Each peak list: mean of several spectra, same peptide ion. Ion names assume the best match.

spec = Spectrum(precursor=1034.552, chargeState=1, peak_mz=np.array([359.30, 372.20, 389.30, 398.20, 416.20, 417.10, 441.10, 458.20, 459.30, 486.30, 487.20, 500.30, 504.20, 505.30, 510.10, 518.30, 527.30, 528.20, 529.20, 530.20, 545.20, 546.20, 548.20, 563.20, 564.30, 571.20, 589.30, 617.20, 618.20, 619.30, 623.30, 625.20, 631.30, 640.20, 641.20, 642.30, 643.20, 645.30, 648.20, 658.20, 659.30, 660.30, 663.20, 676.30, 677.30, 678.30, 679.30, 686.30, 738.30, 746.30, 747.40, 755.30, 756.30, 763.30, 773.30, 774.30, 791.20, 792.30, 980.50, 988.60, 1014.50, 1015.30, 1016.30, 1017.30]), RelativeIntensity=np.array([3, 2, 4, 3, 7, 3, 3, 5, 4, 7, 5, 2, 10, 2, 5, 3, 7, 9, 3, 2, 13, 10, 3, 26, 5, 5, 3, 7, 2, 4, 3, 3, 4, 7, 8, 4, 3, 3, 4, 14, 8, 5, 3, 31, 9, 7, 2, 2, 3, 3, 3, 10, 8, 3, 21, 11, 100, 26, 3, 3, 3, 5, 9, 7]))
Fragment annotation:
b5: 563.20
b6: 676.30
b7: 791.20
b5-H2O: 545.20
b6-H2O: 658.20
b7-H2O: 773.30
b5 M+1: 564.30
b6 M+1: 677.30
b7-H2O M+1: 774.30
b7 M+1: 792.30
Assignment: SSLQFIDPK
Confidence: 99%
Elemental formula: C47H75N11O15
Bonds covered: 3 of 8
From protein: Outer membrane protein assembly factor BamC (bamC, P0A903)
Protein's organism: Escherichia coli
Order not fixed by the main ion series: S1-F5, P8-K9

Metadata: The sample derives from Escherichia coli. Peptides were fragmented with CID. Fragment masses are of low resolution, good to about 0.5 m/z.